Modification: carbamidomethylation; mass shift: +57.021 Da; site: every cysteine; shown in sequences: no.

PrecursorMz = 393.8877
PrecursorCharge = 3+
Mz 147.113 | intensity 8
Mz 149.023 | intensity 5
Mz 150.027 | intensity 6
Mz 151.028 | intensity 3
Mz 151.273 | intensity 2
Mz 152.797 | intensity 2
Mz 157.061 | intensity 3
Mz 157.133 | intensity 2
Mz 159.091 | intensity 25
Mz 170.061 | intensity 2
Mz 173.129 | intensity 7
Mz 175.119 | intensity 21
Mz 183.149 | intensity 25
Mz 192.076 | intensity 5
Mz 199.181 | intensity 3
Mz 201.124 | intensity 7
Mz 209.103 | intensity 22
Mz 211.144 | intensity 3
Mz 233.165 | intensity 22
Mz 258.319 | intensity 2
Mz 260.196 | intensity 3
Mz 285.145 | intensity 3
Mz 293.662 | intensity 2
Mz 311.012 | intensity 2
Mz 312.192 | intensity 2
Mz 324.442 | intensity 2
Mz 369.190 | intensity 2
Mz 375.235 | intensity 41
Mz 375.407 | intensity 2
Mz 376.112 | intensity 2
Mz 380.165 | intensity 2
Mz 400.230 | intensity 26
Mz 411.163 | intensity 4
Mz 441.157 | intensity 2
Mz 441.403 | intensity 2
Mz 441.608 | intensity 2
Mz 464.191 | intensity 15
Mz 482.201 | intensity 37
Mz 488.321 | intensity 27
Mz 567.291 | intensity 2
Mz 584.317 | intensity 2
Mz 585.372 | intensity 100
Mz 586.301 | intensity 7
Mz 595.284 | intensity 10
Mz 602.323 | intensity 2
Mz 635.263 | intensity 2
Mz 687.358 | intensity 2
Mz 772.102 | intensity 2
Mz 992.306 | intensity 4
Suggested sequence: AHN(+0.98)SAIPITVR (0.95)
Modifications: deamidation on N3; Monoisotopic mass: 1178.6408 Da; Error: +0.4 ppm; Explained intensity: 66%; Bond coverage: 7 of 10; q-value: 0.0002; Protein match: DNA replication licensing factor mcm-5 (mcm-5, Q21902)
Peak assignments: {"585.372": "y5", "375.235": "y3", "482.201": "b5", "488.321": "y4", "183.149": "internal-IP-CO", "209.103": "b2", "175.119": "y1", "464.191": "b5-H2O", "595.284": "b6", "201.124": "internal-TV", "173.129": "internal-TV-CO", "411.163": "b4", "211.144": "internal-IP", "567.291": "a6", "312.192": "internal-PIT"}

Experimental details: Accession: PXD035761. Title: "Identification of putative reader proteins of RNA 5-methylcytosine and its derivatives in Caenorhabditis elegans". Source species: Caenorhabditis elegans. The sample: material: whole worm lysate, RNA bait pulldown; time: gravid adult; medium: NGM plates with E. coli HB101. Enzymatic digestion was performed using trypsin. Acquisition was done on Q Exactive. The software merged each recognised isotope cluster into one peak at charge 1.